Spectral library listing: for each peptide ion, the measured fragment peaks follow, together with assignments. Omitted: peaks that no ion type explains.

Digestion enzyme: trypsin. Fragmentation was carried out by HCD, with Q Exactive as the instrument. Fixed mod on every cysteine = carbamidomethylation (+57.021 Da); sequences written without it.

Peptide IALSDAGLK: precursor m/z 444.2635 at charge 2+
(129.10,21) y1-H2O, (130.09,15) y1-NH3, (147.11,25) y1, (157.13,100) a2, (173.13,4) internal LS-CO, (185.13,62) b2,
(187.07,4) internal DA, (201.12,11) internal LS, (242.15,7) internal AGL, (244.09,7) internal DAG, (260.20,12) y2, (316.15,4) internal LSD,
(317.22,27) y3, (331.12,11) internal SDAG, (388.25,43) y4, (503.28,9) y5, (590.31,46) y6, (685.38,5) y7-H2O,
(703.40,57) y7, (774.44,55) y8
Estimated confidence: 0.99

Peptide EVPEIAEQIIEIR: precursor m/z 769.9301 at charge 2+
(101.07,23) imm. Q, (175.12,81) y1, (201.12,86) a2, (288.20,64) y2, (340.19,78) internal PEI, (411.22,25) internal PEIA,
(530.32,35) y4, (643.41,32) y5, (655.87,26) y11²⁺, (656.37,34) y11²⁺ isotope, (900.51,49) y7, (971.55,100) y8,
(1084.63,55) y9
Estimated confidence: 0.90

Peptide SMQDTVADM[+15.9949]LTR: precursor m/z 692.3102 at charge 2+
(101.07,82) imm. Q, (104.05,15) imm. M, (175.12,49) y1, (191.08,100) a2, (219.08,41) b2, (276.16,19) y2,
(472.28,42) y4-CH4SO, (536.29,28) y4, (574.27,25) y10-H2O²⁺, (587.31,20) y5-CH4SO, (651.30,35) y5, (658.35,66) y6-CH4SO,
(722.34,73) y6, (757.41,38) y7-CH4SO, (821.41,33) y7, (858.46,28) y8-CH4SO, (922.45,25) y8, (973.49,34) y9-CH4SO,
(1037.48,19) y9
Estimated confidence: 0.99

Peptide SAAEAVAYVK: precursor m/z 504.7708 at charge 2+
(102.05,8) imm. E, (129.10,72) y1-H2O, (130.09,38) y1-NH3, (131.08,100) a2, (136.08,25) imm. Y, (143.08,7) internal AA,
(147.11,58) y1, (159.08,86) b2, (171.11,7) internal AV, (173.09,23) internal AE-CO, (201.09,34) internal AE, (230.11,18) b3,
(235.11,11) internal AY, (242.15,10) internal AVA, (246.18,15) y2, (272.12,16) internal AAE, (334.17,9) internal VAY, (405.21,9) internal AVAY,
(409.24,14) y3, (480.28,16) y4, (579.35,11) y5, (650.38,29) y6, (779.43,12) y7, (850.46,18) y8
Estimated confidence: 0.99

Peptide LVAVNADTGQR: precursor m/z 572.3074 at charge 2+
(101.07,3) imm. Q, (143.12,23) internal VA-CO, (158.09,4) y1-NH3, (171.11,13) internal VA, (175.12,15) y1, (185.16,100) a2,
(186.09,8) internal NA, (186.12,4) internal VN-CO, (213.16,66) b2, (214.12,3) internal VN, (284.20,37) b3, (285.15,5) internal AVN,
(286.15,3) y2-NH3, (343.17,3) y3-NH3, (360.20,4) y3, (461.24,37) y4, (576.27,14) y5, (647.31,15) y6,
(744.32,7) y7-NH3, (761.35,49) y7, (860.42,19) y8, (931.46,49) y9
Estimated confidence: 0.99